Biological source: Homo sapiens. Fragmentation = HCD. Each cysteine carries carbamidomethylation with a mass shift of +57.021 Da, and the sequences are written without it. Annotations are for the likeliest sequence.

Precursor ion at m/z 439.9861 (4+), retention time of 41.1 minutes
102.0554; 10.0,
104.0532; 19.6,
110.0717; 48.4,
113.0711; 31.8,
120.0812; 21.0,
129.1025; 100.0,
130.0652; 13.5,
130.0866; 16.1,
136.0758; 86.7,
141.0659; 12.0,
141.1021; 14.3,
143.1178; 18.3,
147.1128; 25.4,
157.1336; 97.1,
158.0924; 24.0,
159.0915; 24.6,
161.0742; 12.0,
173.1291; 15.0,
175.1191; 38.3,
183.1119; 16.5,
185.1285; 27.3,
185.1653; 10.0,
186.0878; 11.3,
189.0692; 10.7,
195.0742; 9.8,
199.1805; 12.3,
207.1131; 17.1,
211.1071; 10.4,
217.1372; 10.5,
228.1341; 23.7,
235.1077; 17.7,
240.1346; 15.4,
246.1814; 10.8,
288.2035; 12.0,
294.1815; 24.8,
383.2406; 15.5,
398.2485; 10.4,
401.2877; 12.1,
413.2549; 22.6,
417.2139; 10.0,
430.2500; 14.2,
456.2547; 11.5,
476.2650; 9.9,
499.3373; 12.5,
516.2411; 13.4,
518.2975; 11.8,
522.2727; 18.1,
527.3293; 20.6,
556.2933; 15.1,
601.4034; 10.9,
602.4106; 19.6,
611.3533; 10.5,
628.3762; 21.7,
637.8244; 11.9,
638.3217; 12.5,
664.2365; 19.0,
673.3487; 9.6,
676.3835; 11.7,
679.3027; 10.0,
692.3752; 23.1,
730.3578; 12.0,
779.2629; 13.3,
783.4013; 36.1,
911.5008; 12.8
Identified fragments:
m/z 102.06: imm E
m/z 110.07: imm H
m/z 129.10: y1-H2O
m/z 130.09: y1-NH3
m/z 136.08: imm Y
m/z 147.11: y1
m/z 157.13: a2
m/z 185.13: b2
m/z 246.18: y2
m/z 383.24: y3
m/z 456.25: y8^2
m/z 556.29: y10^2
m/z 611.35: y5
m/z 637.82: y11^2
m/z 638.32: y11^2+i
m/z 673.35: y12^2
m/z 730.36: y13^2
m/z 783.40: y7
m/z 911.50: y8
Ranking:
  ALLNAYAEKGDIDHVK [99%]
Precursor error: -0.1 ppm
Matched intensity: 44%
Bond coverage: 11 of 15
Source protein: Leucine-rich PPR motif-containing protein, mitochondrial (LRPPRC, P42704)
Species: Homo sapiens
Measured neutral mass: 1755.915 Da
Order not shown by the fragments: A1-L2, A7-E8, G10-D11, I12-D13